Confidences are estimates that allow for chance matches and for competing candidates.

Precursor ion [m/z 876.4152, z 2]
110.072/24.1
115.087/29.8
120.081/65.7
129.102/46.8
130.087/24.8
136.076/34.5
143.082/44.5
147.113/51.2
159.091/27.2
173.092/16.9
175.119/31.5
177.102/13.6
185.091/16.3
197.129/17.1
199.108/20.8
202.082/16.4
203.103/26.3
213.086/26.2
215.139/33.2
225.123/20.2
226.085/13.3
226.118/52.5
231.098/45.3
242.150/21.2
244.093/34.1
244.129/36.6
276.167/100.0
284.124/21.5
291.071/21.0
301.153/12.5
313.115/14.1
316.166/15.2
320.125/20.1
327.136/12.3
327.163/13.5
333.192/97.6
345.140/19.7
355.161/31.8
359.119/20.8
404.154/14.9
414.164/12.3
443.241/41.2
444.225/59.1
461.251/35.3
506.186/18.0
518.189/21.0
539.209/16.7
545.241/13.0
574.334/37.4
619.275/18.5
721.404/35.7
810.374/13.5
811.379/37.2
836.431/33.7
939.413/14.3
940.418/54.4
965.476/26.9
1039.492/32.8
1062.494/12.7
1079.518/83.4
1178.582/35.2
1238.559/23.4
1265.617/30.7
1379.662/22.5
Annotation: {"y1+": 147.11, "y2+": 333.19, "y3+": 461.25, "y4+": 574.33, "y5+": 721.40, "y6+": 836.43, "y7+": 965.48, "y8+": 1079.52, "y9+": 1178.58, "y10+": 1265.62, "y11+": 1379.66, "b2+": 143.08, "b3+": 244.13, "y1-H2O+": 129.10, "y1-NH3+": 130.09, "y2-NH3+": 316.17, "y3-H2O+": 443.24, "y3-NH3+": 444.23, "y8-NH3+": 1062.49, "b3-H2O+": 226.12, "b4-H2O+": 355.16, "a2+": 115.09, "int(AT)": 173.09, "int(NS)": 202.08, "int(TE-CO)": 203.10, "int(TE-H2O)": 213.09, "int(TE)": 231.10, "int(LQ)": 242.15, "int(EN)": 244.09, "int(NSV)": 301.15, "int(TEN)": 345.14, "int(NED)": 359.12, "int(NEDF)": 506.19, "immonium F": 120.08, "immonium W": 159.09}
Match: AATENSVNEDFLQWK (prob. 99%)
Chemical formula: C77H114N20O27
Monoisotopic mass: 1750.8162 Da
Share of listed intensity explained: 64%
Cleavages seen: 13 of 14

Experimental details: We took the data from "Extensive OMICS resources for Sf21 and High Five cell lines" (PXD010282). Species in the dataset: Spodoptera frugiperda and Trichoplusia ni. Sample conditions: strain: Sf21; material: cells; extract: tryptic peptides, high pH reversed-phase prefractionated; method: MaxQuant Andromeda peak list, HCD FTMS. Cleaved with trypsin. Multiply charged fragments may be listed at their singly charged m/z, since the data were charge-deconvoluted.